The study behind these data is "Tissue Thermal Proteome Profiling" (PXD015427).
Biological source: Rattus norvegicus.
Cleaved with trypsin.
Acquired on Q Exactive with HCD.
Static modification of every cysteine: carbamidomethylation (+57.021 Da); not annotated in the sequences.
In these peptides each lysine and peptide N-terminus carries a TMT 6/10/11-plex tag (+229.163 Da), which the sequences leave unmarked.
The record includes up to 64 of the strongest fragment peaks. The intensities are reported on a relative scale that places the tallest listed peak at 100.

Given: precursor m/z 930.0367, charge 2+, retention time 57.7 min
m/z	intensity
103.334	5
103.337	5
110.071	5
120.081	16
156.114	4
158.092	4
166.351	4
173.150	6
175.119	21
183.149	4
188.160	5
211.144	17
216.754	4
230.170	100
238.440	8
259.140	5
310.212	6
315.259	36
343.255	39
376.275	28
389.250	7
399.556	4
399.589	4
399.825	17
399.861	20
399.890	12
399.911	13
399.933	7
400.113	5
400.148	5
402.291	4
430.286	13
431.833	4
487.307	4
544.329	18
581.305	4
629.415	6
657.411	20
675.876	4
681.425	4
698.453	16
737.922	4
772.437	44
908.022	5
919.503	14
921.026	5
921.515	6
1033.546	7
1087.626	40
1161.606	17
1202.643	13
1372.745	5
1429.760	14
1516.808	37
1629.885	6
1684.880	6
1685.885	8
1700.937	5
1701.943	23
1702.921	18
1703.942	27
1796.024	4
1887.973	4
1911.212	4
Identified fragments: 175.119 [y1 +R], 389.250 [y3 +IT], 698.453 [y6 +PLV], 1087.626 [y9 +FNQ], 1202.643 [y10 +D], 1372.745 [y12 +GI], 1429.760 [y13 +G], 1516.808 [y14 +S], 343.255 [b1 +L], 430.286 [b2 +S], 487.307 [b3 +G], 544.329 [b4 +G], 657.411 [b5 +I], 772.437 [b6 +D], 919.503 [b7 +F], 1033.546 [b8 +N], 1161.606 [b9 +Q], 158.092 [y1-NH3], 259.140 [y2-NH3], 681.425 [y6-NH3], 315.259 [a1], 402.291 [a2], 629.415 [a5], 921.026 [precursor-H2O(2+)], 921.515 [precursor-NH3(2+)], 183.149 [internal PL-CO], 211.144 [internal PL], 310.212 [internal PLV], 120.081 [imm F], 230.170 [cleaved tag]
Ranked matches:
1. LSGGIDFNQPLVITR | high
Chemical formula: C81[13C]4H140N21[15N]O24 | Matched intensity: 65% | Bonds covered: 11 of 14 | Protein's organism: Rattus norvegicus | Observed mass: 1858.059 Da | Stretches of unproven order: P10-V12, I13-T14